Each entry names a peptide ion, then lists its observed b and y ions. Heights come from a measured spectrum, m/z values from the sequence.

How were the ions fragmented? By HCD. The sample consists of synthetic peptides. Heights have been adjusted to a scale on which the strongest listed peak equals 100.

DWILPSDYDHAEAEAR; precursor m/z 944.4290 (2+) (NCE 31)
175.119  3.0 = y1
246.156  8.0 = y2
302.114  100.0 = b2
375.199  1.0 = y3
415.198  37.0 = b3
446.236  6.0 = y4
528.282  2.0 = b4
531.236  1.0 = y9²⁺
575.278  4.0 = y5
588.749  2.0 = y10²⁺
632.265  5.0 = y11²⁺
646.315  5.0 = y6
680.792  47.0 = y12²⁺
737.334  13.0 = y13²⁺
783.374  26.0 = y7
793.876  1.0 = y14²⁺
898.401  5.0 = y8
1061.465  11.0 = y9
1176.492  4.0 = y10
1263.524  7.0 = y11
1360.576  77.0 = y12
1473.661  10.0 = y13
1586.745  2.0 = y14

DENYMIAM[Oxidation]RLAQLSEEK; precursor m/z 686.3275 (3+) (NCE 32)
147.113  22.3 = y1
245.077  88.3 = b2
276.155  31.9 = y2
359.120  67.0 = b3
405.198  4.3 = y3
492.230  30.9 = y4
522.183  29.8 = b4
537.301  4.3 = y9²⁺
605.314  17.0 = y5
610.819  10.6 = y10²⁺
646.337  80.9 = y11²⁺
653.224  4.3 = b5
702.879  84.0 = y12²⁺
733.373  16.0 = y6
768.400  100.0 = y13²⁺
804.410  12.8 = y7
849.931  46.8 = y14²⁺
906.953  60.6 = y15²⁺
917.494  4.3 = y8

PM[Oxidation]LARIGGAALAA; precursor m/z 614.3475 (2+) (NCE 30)
161.092  19.0 = y2
245.095  16.0 = b2
274.176  4.0 = y3
358.180  3.0 = b3
406.726  3.0 = b8²⁺
442.245  20.0 = b9²⁺
477.763  100.0 = b10²⁺
534.305  49.0 = b11²⁺
565.821  2.0 = y12²⁺
569.824  21.0 = b12²⁺
585.318  2.0 = b5
698.402  5.0 = b6
799.478  3.0 = y9
812.445  4.0 = b8
870.516  4.0 = y10
883.482  6.0 = b9
954.519  34.0 = b10
983.600  7.0 = y11
1067.603  15.0 = b11
1130.635  3.0 = y12
1138.640  2.0 = b12

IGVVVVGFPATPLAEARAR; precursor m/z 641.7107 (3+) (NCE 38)
171.113  24.0 = b2
175.119  13.0 = y1
246.156  4.0 = y2
270.181  57.0 = b3
369.250  25.0 = b4
442.259  25.0 = y8²⁺
468.318  8.0 = b5
473.294  13.0 = y4
492.783  12.0 = y9²⁺
528.301  4.0 = y10²⁺
576.828  100.0 = y11²⁺
602.337  3.0 = y5
650.362  18.0 = y12²⁺
673.374  6.0 = y6
678.873  65.0 = y13²⁺
728.407  64.0 = y14²⁺
777.941  38.0 = y15²⁺
786.458  3.0 = y7
827.475  16.0 = y16²⁺
883.511  38.0 = y8
905.520  4.0 = y18²⁺
984.559  7.0 = y9
1055.596  7.0 = y10
1152.648  21.0 = y11
1299.717  1.0 = y12
1356.738  2.0 = y13

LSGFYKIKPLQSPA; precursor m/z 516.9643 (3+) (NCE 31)
187.108  100.0 = y2
201.123  22.0 = b2
258.145  3.0 = b3
274.140  20.0 = y3
402.198  2.0 = y4
405.213  2.0 = b4
517.805  17.0 = b9²⁺
568.277  2.0 = b5
572.840  5.0 = y10²⁺
612.335  7.0 = y6
638.377  4.0 = b11²⁺
674.885  14.0 = y12²⁺
681.893  9.0 = b12²⁺
696.372  8.0 = b6
718.401  30.0 = y13²⁺
740.430  4.0 = y7
809.456  6.0 = b7
853.514  4.0 = y8
937.551  2.0 = b8
981.609  3.0 = y9
1034.603  2.0 = b9
1144.672  2.0 = y10

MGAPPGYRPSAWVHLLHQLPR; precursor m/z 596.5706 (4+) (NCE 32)
175.119  2.4 = y1
189.069  37.4 = b2
260.106  19.3 = b3
272.172  6.0 = y2
325.690  6.0 = y5²⁺
357.159  1.2 = b4
382.232  2.4 = y6²⁺
385.256  4.8 = y3
438.774  4.8 = y7²⁺
507.304  14.5 = y8²⁺
513.314  9.6 = y4
644.023  4.8 = y16³⁺
650.373  24.1 = y5
676.374  71.1 = y17³⁺
708.725  100.0 = y18³⁺
732.404  13.3 = y19³⁺
751.411  54.2 = y20³⁺
763.457  22.9 = y6
777.439  2.4 = y13²⁺
876.541  10.8 = y7
965.532  2.4 = y16²⁺
1013.600  6.0 = y8
1014.058  12.0 = y17²⁺
1062.584  1.2 = y18²⁺